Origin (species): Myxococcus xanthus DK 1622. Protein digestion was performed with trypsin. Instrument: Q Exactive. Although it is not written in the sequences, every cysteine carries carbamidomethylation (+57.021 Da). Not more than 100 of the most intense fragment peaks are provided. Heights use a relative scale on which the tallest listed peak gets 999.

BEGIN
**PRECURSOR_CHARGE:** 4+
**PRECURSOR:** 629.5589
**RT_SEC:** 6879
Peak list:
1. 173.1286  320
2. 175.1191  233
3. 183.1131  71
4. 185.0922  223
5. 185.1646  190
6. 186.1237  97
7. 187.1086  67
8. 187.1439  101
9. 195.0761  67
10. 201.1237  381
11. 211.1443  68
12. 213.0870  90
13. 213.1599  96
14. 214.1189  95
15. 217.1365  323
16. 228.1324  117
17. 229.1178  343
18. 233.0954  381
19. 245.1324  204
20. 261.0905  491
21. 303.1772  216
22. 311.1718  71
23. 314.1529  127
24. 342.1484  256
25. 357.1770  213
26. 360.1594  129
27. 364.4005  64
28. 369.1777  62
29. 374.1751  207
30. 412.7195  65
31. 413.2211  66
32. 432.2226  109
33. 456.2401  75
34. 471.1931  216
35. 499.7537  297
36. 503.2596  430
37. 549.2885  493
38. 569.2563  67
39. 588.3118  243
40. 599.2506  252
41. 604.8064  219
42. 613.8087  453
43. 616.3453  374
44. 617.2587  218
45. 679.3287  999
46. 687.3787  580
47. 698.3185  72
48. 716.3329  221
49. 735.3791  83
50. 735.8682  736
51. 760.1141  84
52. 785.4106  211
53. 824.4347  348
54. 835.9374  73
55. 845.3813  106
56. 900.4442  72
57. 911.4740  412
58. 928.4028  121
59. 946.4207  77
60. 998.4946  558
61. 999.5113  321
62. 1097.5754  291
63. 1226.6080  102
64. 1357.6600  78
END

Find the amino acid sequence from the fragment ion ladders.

Precursor (4+) at m/z 629.5589: neutral mass 2514.206 Da.

From the C-terminus, the y series, with water plus one proton (19.018) as its origin:
y1 175.1191: +156.1013 = R
y3 432.2226: +257.1035 = maybe A + W, or E + Q; order not shown
y4 503.2596: +71.0370 = A
y5 616.3453: +113.0857 = L/I
y6 687.3787: +71.0334 = A
y7 824.4347: +137.0560 = H
y8 911.4740: +87.0393 = S
y9 998.4946: +87.0206 = S
y10 1097.5754: +99.0808 = V
y11 1226.6080: +129.0326 = E
y12 1357.6600: +131.0520 = M
From the end of the y ladder to the whole peptide (MH+): 1157.55 = residues not identified by this step

b ions read from the N-terminal end; the starting point is a proton (1.007):
b2 261.0905: +260.0832 = maybe E + M; order not shown
b3 360.1594: +99.0689 = V
b(n) 617.2587: +257.0993 = maybe A + W, or C(+57.02) + P, or E + Q; order not shown
b(n) 716.3329: +99.0742 = V
b(n) 845.3813: +129.0484 = E
b(n) 946.4207: +101.0394 = T

b 946.4207 plus y 1357.6600 differs from the neutral mass plus two protons by 212.14 = maybe L/I + V; order not shown

Together the steps give [gap 260.0832]V[gap 257.0993]VET[gap 212.14]MEVSSHALA[gap 257.1035]R, with each open stretch written as its mass. Read L as L or I.

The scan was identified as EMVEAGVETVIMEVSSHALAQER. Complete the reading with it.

EM accounts for the 260.0832 gap (calc. 260.083).
EAG accounts for the 257.0993 gap (calc. 257.101).
VI accounts for the 212.14 gap (calc. 212.152).
QE accounts for the 257.1035 gap (calc. 257.101).
The whole peptide comes to 2514.209 Da, against 2514.206 measured.

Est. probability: 99%
Fragment matches: internal TV-CO (173.1286); y1 (175.1191); internal TV-H2O (183.1131); internal VI-CO (185.1646); internal VS (187.1086); internal TV (201.1237); internal VI (213.1599); internal IM-CO (217.1365); internal AGV (228.1324); internal VE (229.1178); a2 (233.0954); internal IM (245.1324); b2 (261.0905); b3-H2O (342.1484); internal VEAG (357.1770); b3 (360.1594); internal IME (374.1751); y7 2+ (412.7195); y7 2+ M+1 (413.2211); y3 (432.2226); y8 2+ (456.2401); b4-H2O (471.1931); y9 2+ (499.7537); y4 (503.2596); y10 2+ (549.2885); b6-H2O (599.2506); y11-H2O 2+ (604.8064); y11 2+ (613.8087); y5 (616.3453); b6 (617.2587); y12 2+ (679.3287); y6 (687.3787); b7-H2O (698.3185); b7 (716.3329); y13 2+ (735.8682); y14 2+ (785.4106); y7 (824.4347); y15 2+ (835.9374); b8 (845.3813); y16 2+ (900.4442); y8 (911.4740); b9-H2O (928.4028); b9 (946.4207); y9 (998.4946); y10 (1097.5754); y11 (1226.6080); y12 (1357.6600)